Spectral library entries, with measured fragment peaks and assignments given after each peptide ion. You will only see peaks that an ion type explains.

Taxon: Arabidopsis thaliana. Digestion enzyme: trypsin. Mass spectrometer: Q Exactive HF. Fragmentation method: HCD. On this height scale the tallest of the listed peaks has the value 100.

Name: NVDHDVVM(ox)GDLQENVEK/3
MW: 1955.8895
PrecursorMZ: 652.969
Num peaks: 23
102.056 10 immonium E
110.072 20 immonium H
129.102 26 y1-H2O
147.113 23 y1
186.124 86 a2
205.064 17 M(ox)G internal
214.119 14 b2
242.150 43 LQ internal
253.092 12 DH internal
258.142 22 y2-H2O
276.156 15 y2
320.089 20 M(ox)GD internal
489.270 19 y4
581.230 45 b5
618.310 86 y5
680.297 100 b6
729.339 20 y6-NH3
746.365 73 y6
779.371 94 b7
859.451 46 y7
974.483 13 y8
1031.495 57 y9
1098.444 44 b10
Confidence: 99%

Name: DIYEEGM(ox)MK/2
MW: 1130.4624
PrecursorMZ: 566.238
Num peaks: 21
102.055 13 immonium E
129.103 41 y1-H2O
130.087 10 y1-NH3
136.076 63 immonium Y
147.112 15 y1
159.077 14 EG-CO internal
187.071 4 EG internal
201.124 100 a2
229.118 23 b2
265.118 12 YE-CO internal
278.151 4 y2
293.113 13 YE internal
418.209 4 y4-CH4SO
482.212 13 y4
547.257 4 y5-CH4SO
611.254 26 y5
676.297 4 y6-CH4SO
722.277 3 y6-H2O
740.290 19 y6
839.356 21 y7-CH4SO
903.359 30 y7
Confidence: 90%
Alternative assignments: DIYEEGMM(ox)K (confidence 10%)

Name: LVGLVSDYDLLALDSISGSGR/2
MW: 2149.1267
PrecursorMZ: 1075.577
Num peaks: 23
185.164 34 a2
201.123 8 SI internal
213.159 34 b2
270.181 100 b3
355.270 55 a4
369.248 30 VGLV internal
376.189 18 y4
383.265 70 b4
454.336 25 a5
463.224 51 y5
482.333 28 b5
663.347 47 y7
778.369 54 y8
891.449 52 y9
962.492 90 b9
1067.064 7 p-NH3++
1188.643 21 b11
1303.669 30 y13
1466.738 11 y14
1581.771 20 y15
1668.813 46 y16
1767.860 12 y17
1768.859 21 y17 13C
Confidence: 99%